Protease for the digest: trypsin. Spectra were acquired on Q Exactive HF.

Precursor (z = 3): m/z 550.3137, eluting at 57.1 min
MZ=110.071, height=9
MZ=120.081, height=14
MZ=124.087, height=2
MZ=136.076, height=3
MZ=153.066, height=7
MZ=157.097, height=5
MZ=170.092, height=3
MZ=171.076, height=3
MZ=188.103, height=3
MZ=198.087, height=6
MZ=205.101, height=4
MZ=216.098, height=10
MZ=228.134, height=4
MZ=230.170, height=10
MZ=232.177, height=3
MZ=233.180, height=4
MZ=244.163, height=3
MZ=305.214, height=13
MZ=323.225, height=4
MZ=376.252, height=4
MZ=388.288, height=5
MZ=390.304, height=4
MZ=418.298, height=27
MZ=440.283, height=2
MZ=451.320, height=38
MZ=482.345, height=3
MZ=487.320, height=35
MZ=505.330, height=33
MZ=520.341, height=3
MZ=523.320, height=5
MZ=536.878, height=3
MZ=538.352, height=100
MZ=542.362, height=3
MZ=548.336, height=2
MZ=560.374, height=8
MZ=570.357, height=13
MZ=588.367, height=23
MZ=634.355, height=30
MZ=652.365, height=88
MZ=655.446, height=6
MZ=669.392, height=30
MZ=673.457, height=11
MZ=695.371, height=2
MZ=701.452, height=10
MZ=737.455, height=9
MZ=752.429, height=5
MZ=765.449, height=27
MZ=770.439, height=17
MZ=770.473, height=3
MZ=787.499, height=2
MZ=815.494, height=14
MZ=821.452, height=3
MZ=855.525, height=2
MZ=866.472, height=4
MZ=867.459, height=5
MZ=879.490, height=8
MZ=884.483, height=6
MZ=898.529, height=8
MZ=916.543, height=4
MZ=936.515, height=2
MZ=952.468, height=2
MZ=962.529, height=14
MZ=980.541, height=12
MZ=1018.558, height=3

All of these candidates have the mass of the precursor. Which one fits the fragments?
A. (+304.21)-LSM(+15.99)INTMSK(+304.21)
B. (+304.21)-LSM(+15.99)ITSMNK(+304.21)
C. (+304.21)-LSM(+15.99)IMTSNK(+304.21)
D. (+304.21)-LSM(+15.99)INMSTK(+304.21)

Pick A, (+304.21)-LSM(+15.99)INTMSK(+304.21).

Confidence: high, 99%
Identified fragments:
- internal NT-CO, 188.10
- internal NT-H2O, 198.09
- internal NT, 216.10
- internal IN, 228.13
- whole tag, 305.21
- a1, 390.30
- b1, 418.30
- y1, 451.32
- b2-H2O, 487.32
- b2, 505.33
- y2-H2O, 520.34
- y2, 538.35
- b3-CH4SO, 588.37
- b3-H2O, 634.36
- b3, 652.37
- y3, 669.39
- b4-CH4SO, 701.45
- a4, 737.46
- y4-H2O, 752.43
- b4, 765.45
- y4, 770.44
- b5-CH4SO, 815.49
- y5-H2O, 866.47
- y5-NH3, 867.46
- b5, 879.49
- y5, 884.48
- b6-CH4SO, 916.54
- b6-H2O, 962.53
- b6, 980.54